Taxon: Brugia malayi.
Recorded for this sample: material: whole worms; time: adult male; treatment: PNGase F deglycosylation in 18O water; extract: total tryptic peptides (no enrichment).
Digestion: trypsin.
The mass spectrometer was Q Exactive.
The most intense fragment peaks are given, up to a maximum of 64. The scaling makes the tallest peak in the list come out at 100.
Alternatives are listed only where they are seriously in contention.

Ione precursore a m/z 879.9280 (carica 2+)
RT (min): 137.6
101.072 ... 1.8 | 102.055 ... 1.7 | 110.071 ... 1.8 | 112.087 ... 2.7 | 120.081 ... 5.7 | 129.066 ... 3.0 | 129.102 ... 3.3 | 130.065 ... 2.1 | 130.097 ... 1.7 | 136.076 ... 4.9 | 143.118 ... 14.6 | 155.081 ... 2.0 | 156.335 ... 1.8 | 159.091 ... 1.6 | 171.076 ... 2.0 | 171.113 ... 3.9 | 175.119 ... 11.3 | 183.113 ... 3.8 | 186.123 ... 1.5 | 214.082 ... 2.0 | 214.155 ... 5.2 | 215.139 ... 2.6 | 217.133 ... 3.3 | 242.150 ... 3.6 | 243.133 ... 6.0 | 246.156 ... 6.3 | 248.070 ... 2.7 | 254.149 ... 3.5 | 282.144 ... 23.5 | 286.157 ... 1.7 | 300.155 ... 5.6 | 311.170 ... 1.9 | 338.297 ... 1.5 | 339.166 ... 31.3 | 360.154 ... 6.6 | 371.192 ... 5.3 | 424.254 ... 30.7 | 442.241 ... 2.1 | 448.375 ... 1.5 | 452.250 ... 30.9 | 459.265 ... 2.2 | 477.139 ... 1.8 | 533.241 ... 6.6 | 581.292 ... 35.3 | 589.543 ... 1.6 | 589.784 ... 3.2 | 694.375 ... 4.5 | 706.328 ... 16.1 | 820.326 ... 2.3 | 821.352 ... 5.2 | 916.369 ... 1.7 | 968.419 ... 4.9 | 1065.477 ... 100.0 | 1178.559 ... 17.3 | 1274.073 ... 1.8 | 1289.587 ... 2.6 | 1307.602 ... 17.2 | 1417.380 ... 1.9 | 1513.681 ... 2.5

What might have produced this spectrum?
1. [-17.0265]-QVAGIELPFDSC[+57.0215]NVAR - 0.99

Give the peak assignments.
y9 (1065.48); b6 (581.29); b4 (339.17); b5 (452.25); a5 (424.25); b3 (282.14); y10 (1178.56); y11 (1307.60); y6 (706.33); int VA-28 (143.12); y1 (175.12); int PFD (360.15); y9(2+) (533.24); y2 (246.16); int IE (243.13); Imm-F (120.08); int GIE (300.16); int AGIE (371.19); y7 (821.35); y8 (968.42); b7 (694.38); int VA (171.11); a2 (183.11); int AGI (242.15); a3 (254.15); y10(2+) (589.78); int AG (129.07); Imm-R-17 (112.09); int SC[+57.0215] (248.07); int IE-28 (215.14); y11-18 (1289.59); y4 (459.27); y4-17 (442.24); a4 (311.17); int DSC[+57.0215]N (477.14); Imm-Q (101.07); Imm-E (102.06)